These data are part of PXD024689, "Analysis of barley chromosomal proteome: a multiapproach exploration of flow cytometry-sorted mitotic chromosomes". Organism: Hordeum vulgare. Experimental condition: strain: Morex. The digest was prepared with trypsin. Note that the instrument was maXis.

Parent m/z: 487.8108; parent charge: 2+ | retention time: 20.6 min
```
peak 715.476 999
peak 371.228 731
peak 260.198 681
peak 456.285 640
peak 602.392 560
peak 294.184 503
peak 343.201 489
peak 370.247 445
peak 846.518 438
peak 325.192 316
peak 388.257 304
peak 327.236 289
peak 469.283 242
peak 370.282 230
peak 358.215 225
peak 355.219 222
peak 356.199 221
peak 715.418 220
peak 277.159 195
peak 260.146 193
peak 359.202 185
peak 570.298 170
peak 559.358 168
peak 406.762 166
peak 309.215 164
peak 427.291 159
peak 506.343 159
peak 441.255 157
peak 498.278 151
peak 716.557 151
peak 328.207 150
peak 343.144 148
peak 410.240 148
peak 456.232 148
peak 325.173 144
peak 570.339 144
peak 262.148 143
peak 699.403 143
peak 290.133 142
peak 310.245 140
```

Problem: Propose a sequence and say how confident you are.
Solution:
1) KMLLTQIK 95%

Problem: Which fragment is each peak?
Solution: 715.476 -> y6; 371.228 -> y3-NH3; 260.198 -> y2; 456.285 -> LLTQ internal; 602.392 -> y5; 294.184 -> b5++; 343.201 -> LTQ internal; 370.247 -> y3-H2O; 846.518 -> y7; 325.192 -> LTQ-H2O internal; 388.257 -> y3; 469.283 -> b4-NH3; 358.215 -> b6++; 355.219 -> b3-H2O; 356.199 -> b3-NH3; 715.418 -> b6; 260.146 -> b2; 570.339 -> b5-NH3

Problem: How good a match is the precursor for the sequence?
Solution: The m/z should be 487.8070 in theory, so the error is +7.8 ppm.

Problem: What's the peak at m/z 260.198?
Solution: mz=260.198; ion=y2; description=the last 2 residues (IK), charge 1+